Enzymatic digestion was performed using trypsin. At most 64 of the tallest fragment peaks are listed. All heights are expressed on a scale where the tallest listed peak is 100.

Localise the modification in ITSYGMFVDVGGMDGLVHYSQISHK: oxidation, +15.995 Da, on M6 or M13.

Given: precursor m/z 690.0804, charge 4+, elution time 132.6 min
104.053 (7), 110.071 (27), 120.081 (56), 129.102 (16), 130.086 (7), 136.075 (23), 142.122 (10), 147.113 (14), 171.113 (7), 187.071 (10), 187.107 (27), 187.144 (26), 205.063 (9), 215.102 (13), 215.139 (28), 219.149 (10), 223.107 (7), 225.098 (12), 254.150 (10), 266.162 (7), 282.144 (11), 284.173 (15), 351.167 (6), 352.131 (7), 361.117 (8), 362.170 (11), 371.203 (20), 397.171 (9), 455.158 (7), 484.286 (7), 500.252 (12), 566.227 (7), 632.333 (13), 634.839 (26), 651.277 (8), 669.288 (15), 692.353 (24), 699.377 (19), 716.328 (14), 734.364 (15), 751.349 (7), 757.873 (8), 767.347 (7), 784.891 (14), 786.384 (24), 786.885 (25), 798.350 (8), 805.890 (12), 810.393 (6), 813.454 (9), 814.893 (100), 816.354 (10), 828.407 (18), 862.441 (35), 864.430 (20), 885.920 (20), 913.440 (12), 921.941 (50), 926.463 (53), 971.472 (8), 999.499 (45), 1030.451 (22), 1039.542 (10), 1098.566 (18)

M6 carries the modification: ITSYGM[Oxidation]FVDVGGMDGLVHYSQISHK. Take y14(2+) at 786.384, y15(2+) at 814.893 and y17(2+) at 921.941: this evidence fits M6 and not M13.

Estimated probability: 0.99
Annotation: imm. M = 104.053, imm. H = 110.071, imm. F = 120.081, y1-18 = 129.102, y1-17 = 130.086, imm. Y = 136.075, y1 = 147.113, internal GL = 171.113, internal VD-28 = 187.107, a2 = 187.144, internal GM[Oxidation] = 205.063, internal VD = 215.102, b2 = 215.139, internal SH = 225.098, y2-18 = 266.162, y2 = 284.173, internal GM[Oxidation]F = 352.131, internal GGMD = 361.117, internal FVD = 362.170, y3 = 371.203, internal SYGM[Oxidation] = 455.158, y4 = 484.286, y8(2+) = 500.252, y11(2+) = 634.839, b6-18 = 651.277, b6 = 669.288, y12(2+) = 692.353, y6 = 699.377, y13(2+) = 757.873, y14(2+) = 786.384, y14(2+) 13C = 786.885, b7-18 = 798.350, y15-18(2+) = 805.890, y15(2+) = 814.893, b7 = 816.354, y7 = 862.441, y16(2+) = 864.430, y17(2+) = 921.941, y18(2+) = 971.472, y8 = 999.499, b9 = 1030.451, y9 = 1098.566